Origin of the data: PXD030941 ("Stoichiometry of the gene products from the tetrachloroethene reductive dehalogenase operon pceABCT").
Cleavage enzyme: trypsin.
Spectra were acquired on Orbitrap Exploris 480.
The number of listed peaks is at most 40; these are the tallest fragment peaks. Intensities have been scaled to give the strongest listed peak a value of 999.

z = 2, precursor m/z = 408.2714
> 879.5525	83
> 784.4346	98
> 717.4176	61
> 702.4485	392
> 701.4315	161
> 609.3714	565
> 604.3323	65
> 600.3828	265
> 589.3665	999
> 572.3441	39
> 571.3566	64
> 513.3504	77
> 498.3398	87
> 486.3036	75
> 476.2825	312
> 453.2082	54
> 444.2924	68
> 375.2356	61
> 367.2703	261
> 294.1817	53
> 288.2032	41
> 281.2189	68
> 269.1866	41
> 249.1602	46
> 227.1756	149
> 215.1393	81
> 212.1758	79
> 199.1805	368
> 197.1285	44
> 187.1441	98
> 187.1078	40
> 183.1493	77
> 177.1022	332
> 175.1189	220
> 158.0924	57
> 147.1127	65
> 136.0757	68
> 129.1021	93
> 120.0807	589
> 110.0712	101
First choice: ILLTLSR
Confidence: 60%
Competing matches: IILTLSR - 25%
The sequence fits with Ile and with Leu.
Precursor neutral mass: 814.528 Da
Fragment matches (top candidate):
175.1189  y1
375.2356  y3
476.2825  y4
589.3665  y5
702.4485  y6
227.1756  b2
158.0924  y1-NH3
571.3566  y5-H2O
572.3441  y5-NH3
199.1805  a2
187.1441  internal-LT-CO
197.1285  internal-LT-H2O
215.1393  internal-LT